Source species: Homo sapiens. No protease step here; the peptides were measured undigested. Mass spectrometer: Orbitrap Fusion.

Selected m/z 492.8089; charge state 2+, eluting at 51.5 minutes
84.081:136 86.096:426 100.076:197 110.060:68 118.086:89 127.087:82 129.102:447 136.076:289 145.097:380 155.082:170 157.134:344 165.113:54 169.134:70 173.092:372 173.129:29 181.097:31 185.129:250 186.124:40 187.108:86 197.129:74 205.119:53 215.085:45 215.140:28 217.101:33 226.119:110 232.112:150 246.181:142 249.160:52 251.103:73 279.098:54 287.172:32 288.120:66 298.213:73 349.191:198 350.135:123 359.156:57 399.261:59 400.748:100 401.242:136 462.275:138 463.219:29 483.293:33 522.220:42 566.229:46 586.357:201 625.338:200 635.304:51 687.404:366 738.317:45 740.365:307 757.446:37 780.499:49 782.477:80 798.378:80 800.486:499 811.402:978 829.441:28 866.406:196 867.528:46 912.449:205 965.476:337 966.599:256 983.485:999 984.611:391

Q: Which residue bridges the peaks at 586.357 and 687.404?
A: Gap: 101.047 | Match: threonine (T) | Residue mass: 101.048

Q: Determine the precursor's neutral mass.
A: The value is 983.603 Da, the product of (m/z − 1.00728) and 2.

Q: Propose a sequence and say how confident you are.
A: AILTGKPVSV
Probability correct: 99%
Alternatives: none found

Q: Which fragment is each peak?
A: 84.08 = imm(K-NH3), 86.10 = imm(L/I), 100.08 = y1-H2O, 118.09 = y1, 157.13 = a2, 185.13 = b2, 187.11 = y2-H2O, 205.12 = y2, 287.17 = int TGK, 298.21 = b3, 399.26 = b4, 400.75 = y8²⁺, 401.24 = y4, 586.36 = y6, 687.40 = y7, 780.50 = b8, 782.48 = y8-H2O, 800.49 = y8, 867.53 = b9, 984.61 = precursor
Further peaks fit a co-eluting peptide: ATADYICKV, charge 2, m/z 492.25; its peaks: 173.09 = b2, 246.18 = y2, 349.19 = y3, 359.16 = b4, 462.28 = y4, 522.22 = b5, 625.34 = y5, 635.30 = b6, 738.32 = b7, 740.37 = y6, 811.40 = y7, 866.41 = b8, 912.45 = y8